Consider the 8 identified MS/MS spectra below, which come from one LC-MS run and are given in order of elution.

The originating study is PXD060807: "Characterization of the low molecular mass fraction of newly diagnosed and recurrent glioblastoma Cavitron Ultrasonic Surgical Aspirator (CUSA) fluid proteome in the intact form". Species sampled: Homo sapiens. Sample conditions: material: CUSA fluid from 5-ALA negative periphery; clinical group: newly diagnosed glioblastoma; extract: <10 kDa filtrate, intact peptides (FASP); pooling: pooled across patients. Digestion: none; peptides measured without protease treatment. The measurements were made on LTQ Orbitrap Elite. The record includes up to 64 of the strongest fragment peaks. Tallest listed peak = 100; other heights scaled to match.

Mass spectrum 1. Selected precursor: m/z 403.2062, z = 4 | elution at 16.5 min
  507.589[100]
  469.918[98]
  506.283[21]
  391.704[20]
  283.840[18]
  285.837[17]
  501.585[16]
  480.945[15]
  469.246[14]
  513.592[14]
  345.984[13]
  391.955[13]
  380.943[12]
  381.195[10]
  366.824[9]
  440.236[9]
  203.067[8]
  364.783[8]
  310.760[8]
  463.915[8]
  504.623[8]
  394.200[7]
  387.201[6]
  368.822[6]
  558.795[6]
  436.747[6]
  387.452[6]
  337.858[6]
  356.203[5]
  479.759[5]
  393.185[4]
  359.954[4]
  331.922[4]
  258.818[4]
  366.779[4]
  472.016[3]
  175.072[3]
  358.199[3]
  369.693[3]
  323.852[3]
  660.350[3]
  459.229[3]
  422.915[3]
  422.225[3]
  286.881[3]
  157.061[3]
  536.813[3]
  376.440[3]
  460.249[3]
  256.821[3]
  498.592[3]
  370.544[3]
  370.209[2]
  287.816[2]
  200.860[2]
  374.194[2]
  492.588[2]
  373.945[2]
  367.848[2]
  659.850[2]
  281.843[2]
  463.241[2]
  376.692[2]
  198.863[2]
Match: SDYKSAHKGFKGVDA
Estimated confidence: 90%
Chemical formula: C71H108N20O23
Precursor error: +3.8 ppm
Matched intensity: 40%
Protein: Myelin basic protein (MBP, P02686)
Ion assignments:
b14^3 507.589
y13^3 469.918
b13^3 469.246
b2 203.067
y11^2 558.795
y9^2 479.759
a2 175.072
b8^2 459.229

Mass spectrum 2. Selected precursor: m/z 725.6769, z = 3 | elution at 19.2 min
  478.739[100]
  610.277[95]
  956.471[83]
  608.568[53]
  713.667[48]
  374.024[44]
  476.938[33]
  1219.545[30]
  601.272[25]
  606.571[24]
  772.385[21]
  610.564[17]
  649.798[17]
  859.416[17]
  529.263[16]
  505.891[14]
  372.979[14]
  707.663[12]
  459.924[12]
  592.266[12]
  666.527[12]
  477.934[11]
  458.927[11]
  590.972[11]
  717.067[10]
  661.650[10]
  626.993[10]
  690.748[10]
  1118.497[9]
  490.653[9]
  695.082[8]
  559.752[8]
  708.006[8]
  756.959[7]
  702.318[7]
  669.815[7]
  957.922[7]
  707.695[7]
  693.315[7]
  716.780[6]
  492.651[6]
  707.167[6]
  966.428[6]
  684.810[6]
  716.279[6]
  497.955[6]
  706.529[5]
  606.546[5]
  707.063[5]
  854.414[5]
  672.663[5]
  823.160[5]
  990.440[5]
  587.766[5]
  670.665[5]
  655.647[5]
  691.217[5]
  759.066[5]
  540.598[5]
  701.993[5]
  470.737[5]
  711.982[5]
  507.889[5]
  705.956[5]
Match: SSTSSPKAEDGATPSPSNETPK
Estimated confidence: 90%
Chemical formula: C88H143N25O39
Precursor error: +5.2 ppm
Matched intensity: 46%
Protein: Myristoylated alanine-rich C-kinase substrate (MARCKS, P29966)
Ion assignments:
y9^2 478.739
b13^2 610.277
y9 956.471
b13 1219.545
b13-H2O^2 601.272
y7 772.385
b14-H2O^2 649.798
y8 859.416
y10^2 529.263
b12 1118.497
b12^2 559.752
b15^2 702.318
b20-NH3^2 957.922
b15-H2O^2 693.315
b20^2 966.428
y17-H2O^2 854.414
b10 990.440

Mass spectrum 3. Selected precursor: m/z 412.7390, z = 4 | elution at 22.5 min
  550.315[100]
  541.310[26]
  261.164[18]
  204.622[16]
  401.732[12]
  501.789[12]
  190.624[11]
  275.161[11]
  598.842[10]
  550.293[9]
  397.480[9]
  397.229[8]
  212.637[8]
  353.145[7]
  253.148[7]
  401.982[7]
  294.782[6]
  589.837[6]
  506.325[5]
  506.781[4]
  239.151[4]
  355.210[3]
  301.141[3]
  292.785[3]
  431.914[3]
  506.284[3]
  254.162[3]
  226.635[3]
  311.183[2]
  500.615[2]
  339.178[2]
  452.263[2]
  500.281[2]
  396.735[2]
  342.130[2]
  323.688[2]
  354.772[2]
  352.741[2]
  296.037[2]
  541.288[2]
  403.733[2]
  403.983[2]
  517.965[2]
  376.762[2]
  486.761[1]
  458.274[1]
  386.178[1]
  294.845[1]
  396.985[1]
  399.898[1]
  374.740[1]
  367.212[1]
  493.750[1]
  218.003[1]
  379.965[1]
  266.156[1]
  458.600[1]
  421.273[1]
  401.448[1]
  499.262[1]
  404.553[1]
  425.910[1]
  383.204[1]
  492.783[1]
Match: PRTPPPSQGKGRGLSL
Estimated confidence: 90%
Chemical formula: C71H122N24O21
Precursor error: +3.2 ppm
Matched intensity: 50%
Protein: Myelin basic protein (MBP, P02686)
Ion assignments:
y11^2 550.315
y11-H2O^2 541.310
y10^2 501.789
b5^2 275.161
y12^2 598.842
y12-H2O^2 589.837
b3 355.210
y13^3 431.914
b15^3 506.284
b2 254.162
b4^2 226.635
b4 452.263
b6^2 323.688
y9^2 458.274
y11^3 367.212
b5-H2O^2 266.156
y10-H2O^2 492.783

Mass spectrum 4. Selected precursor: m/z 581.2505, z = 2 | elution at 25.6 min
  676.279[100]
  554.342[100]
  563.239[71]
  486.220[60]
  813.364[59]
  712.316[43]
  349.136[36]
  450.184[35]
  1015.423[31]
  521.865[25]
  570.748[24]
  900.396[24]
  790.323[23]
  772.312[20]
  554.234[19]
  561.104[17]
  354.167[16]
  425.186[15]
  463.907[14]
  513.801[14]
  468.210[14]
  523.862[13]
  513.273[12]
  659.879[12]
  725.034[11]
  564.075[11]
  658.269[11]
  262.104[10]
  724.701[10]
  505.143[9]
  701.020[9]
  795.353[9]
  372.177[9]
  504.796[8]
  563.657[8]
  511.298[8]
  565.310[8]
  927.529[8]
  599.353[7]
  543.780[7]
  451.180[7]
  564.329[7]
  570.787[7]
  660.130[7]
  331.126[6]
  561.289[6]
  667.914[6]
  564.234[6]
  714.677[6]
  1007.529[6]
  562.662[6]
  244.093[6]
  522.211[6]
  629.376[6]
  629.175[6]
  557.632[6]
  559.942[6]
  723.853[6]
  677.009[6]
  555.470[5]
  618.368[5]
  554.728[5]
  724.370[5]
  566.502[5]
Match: EIENPETSDQ
Estimated confidence: 99%
Chemical formula: C46H72N12O23
Precursor error: +2.7 ppm
Matched intensity: 47%
Protein: Glycophorin-A (GYPA, P02724)
Ion assignments:
y6 676.279
b4 486.220
b7 813.364
b6 712.316
y3 349.136
y4 450.184
b9 1015.423
b8 900.396
y7 790.323
y7-H2O 772.312
b3-H2O 354.167
b4-H2O 468.210
y6-H2O 658.269
y2 262.104
b7-H2O 795.353
b3 372.177
y3-H2O 331.126
y2-H2O 244.093

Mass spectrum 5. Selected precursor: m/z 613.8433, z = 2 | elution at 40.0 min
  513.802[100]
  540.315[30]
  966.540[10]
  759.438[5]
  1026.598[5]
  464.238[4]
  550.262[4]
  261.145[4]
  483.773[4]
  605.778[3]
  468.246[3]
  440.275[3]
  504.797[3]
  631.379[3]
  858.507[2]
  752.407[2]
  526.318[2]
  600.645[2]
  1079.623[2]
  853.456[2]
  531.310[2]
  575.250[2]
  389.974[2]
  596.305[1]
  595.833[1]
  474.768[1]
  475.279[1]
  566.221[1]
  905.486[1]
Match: AEPAVQRTLLE
Estimated confidence: 90%
Chemical formula: C53H91N15O18
Precursor error: +4.4 ppm
Matched intensity: 88%
Ion assignments:
y9^2 513.802
b10^2 540.315
b9 966.540
y6 759.438
y9 1026.598
y2 261.145
b9^2 483.773
b5 468.246
y9-H2O^2 504.797
y5 631.379
y7 858.507
b7 752.407
b10 1079.623
b8 853.456
b10-H2O^2 531.310
b6 596.305
b9-H2O^2 474.768
y4 475.279

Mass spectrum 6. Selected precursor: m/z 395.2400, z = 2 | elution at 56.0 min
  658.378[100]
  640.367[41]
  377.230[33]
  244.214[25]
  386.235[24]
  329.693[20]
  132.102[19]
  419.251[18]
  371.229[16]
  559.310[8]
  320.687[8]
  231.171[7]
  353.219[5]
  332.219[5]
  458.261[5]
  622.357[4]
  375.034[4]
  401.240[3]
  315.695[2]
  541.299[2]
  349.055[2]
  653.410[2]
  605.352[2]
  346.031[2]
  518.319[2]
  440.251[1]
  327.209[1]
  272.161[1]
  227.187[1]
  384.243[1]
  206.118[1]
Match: LASVSTVL
Estimated confidence: 98%
Chemical formula: C35H64N8O12
Precursor error: +1.4 ppm
Matched intensity: 71%
Protein: Hemoglobin subunit alpha (HBA1, P69905)
Ion assignments:
b7 658.378
b7-H2O 640.367
precursor-H2O^2 386.235
y1 132.102
y4 419.251
b4 371.229
b6 559.310
y2 231.171
b4-H2O 353.219
y3 332.219
b5 458.261
y4-H2O 401.240
b6-H2O 541.299
y6 605.352
y5 518.319
b5-H2O 440.251
b3 272.161

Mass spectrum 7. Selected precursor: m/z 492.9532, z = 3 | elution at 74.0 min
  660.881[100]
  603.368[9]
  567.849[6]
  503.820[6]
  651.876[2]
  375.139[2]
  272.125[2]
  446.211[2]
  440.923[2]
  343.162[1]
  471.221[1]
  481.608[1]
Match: GVDAQGTLSKIFKL
Estimated confidence: 90%
Chemical formula: C67H113N17O20
Precursor error: +2.0 ppm
Matched intensity: 96%
Protein: Myelin basic protein (MBP, P02686)
Ion assignments:
y12^2 660.881
y11^2 603.368
y10^2 567.849
y9^2 503.820
y12-H2O^2 651.876
b3 272.125
y12^3 440.923
b4 343.162
b5 471.221

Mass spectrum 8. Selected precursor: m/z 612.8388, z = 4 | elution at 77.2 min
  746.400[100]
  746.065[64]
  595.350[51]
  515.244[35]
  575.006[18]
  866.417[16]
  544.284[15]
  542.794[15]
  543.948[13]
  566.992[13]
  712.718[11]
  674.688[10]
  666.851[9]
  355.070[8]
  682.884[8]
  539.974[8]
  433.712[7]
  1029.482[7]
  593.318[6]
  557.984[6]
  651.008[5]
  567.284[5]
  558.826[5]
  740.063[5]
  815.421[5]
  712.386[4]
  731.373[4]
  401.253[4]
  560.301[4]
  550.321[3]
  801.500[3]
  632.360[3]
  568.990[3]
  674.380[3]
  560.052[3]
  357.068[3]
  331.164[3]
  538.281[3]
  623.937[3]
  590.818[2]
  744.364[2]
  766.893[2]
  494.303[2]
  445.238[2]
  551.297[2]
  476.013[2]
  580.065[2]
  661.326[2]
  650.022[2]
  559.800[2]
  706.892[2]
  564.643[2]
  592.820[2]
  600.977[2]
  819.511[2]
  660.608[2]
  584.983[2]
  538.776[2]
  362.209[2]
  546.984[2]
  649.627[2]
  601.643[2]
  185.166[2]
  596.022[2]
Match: LVTLAAHLPAEFTPAVHASLDKF
Estimated confidence: 90%
Chemical formula: C115H178N28O31
Precursor error: +2.0 ppm
Matched intensity: 56%
Protein: Hemoglobin subunit alpha (HBA1, P69905)
Ion assignments:
y21^3 13C 746.400
y21^3 746.065
y15^3 13C 544.284
y10^2 542.794
y15^3 543.948
y20^3 13C 712.718
y19^3 674.688
y12^2 666.851
b13^2 682.884
y11^2 593.318
y18^3 651.008
b11^2 558.826
y15^2 815.421
y20^3 712.386
y13^2 731.373
b8-H2O^2 401.253
y21^4 13C2 560.301
b8-H2O 801.500
b12^2 632.360
y21^4 13C 560.052
y14^2 766.893
b10^2 494.303
y21^4 559.800
b8 819.511
a2 185.166